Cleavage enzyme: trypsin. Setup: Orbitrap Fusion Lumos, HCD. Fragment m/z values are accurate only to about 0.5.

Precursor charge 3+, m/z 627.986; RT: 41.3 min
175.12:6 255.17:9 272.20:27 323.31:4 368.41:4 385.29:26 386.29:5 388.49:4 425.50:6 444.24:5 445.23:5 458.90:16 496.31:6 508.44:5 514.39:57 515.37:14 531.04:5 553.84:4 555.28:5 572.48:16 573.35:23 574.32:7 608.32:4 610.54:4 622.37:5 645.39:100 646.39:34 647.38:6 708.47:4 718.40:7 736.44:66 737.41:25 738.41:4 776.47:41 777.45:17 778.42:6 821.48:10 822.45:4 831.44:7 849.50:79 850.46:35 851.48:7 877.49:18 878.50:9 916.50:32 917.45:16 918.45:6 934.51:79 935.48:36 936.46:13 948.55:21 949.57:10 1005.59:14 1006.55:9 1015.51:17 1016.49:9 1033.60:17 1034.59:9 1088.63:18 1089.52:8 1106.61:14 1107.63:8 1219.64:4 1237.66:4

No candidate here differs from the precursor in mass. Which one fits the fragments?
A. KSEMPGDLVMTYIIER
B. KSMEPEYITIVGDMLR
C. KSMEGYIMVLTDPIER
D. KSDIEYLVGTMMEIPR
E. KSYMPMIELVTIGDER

Answer: D

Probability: 99%
Explained peaks:
- y(5), 645.39
- b(7), 849.50
- y(8), 934.51
- b(6), 736.44
- y(4), 514.39
- y(6), 776.47
- y(8) iso1, 935.48
- b(7) iso1, 850.46
- y(5) iso1, 646.39
- y(2), 272.20
- y(3), 385.29
- b(6) iso1, 737.41
- b(5), 573.35
- b(8), 948.55
- y(7), 877.49
- b(10)-H2O, 1088.63
- y(9)-H2O, 1015.51
- y(6) iso1, 777.45
- y(9), 1033.60
- y(8)-H2O^2, 458.90
- b(10), 1106.61
- b(9), 1005.59
- y(4) iso1, 515.37
- a(7), 821.48
- b(8) iso1, 949.57
- y(2)-NH3, 255.17
- y(9) iso1, 1034.59
- y(9)-H2O iso1, 1016.49
- y(7) iso1, 878.50
- b(9) iso1, 1006.55
- b(10) iso1, 1107.63
- b(10)-H2O iso1, 1089.52
- b(6)-H2O, 718.40
- b(7)-H2O, 831.44
- b(5) iso1, 574.32
- b(7)^2, 425.50
- y(1), 175.12
- y(4)-H2O, 496.31
- y(9)-H2O^2, 508.44
- y(3) iso1, 386.29
- b(4), 444.24
- b(5)-H2O, 555.28
- y(5)^2, 323.31
- b(10)^2, 553.84
- b(11), 1237.66
- b(11)-H2O^2, 610.54
- b(11)-H2O, 1219.64